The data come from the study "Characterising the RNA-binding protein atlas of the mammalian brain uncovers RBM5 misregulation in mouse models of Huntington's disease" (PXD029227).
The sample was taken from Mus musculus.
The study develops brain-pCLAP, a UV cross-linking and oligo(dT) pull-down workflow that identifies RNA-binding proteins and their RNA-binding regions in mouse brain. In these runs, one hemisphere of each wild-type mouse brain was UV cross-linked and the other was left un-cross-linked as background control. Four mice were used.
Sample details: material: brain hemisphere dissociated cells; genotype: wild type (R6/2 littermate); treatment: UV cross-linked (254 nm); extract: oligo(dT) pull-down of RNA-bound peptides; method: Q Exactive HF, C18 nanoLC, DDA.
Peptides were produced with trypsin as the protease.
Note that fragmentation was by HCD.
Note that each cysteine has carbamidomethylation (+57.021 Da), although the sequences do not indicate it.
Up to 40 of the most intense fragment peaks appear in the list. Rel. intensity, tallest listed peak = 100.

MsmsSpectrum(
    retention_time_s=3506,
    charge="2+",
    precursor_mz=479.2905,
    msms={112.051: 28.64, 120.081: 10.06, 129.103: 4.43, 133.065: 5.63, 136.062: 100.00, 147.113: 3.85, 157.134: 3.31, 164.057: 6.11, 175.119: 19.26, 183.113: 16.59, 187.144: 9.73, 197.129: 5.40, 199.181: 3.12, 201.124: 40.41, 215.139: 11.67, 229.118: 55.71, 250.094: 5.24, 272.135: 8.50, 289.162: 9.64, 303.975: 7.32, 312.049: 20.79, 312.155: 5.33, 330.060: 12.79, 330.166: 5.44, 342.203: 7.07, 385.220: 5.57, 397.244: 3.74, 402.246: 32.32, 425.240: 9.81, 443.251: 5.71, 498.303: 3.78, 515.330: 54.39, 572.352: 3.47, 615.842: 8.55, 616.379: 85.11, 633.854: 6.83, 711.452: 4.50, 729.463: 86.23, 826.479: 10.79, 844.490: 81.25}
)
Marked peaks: y1+ 175.119, internal LT-CO 187.144, internal LT-H2O 197.129, a2+ 201.124, internal LT 215.139, b2+ 229.118, y2-NH3+ 272.135, y2+ 289.162, internal DLT-H2O 312.155, internal DLT 330.166, b3+ 342.203, y3-NH3+ 385.220, y3+ 402.246, b4-H2O+ 425.240, b4+ 443.251, y4-NH3+ 498.303, y4+ 515.330, y5+ 616.379, y6-H2O+ 711.452, y6+ 729.463, y7-H2O+ 826.479, y7+ 844.490
Best match: IDLTLLNR (99%)
Mods: none
Elemental formula: C42H76N12O13
Monoisotopic mass: 956.5655 Da
Precursor mass error: +1.0 ppm
Backbone bonds with an ion: 7 of 7
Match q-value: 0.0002
Source protein: Pre-mRNA-processing-splicing factor 8 (Prpf8, Q99PV0)
Order taken from the database: none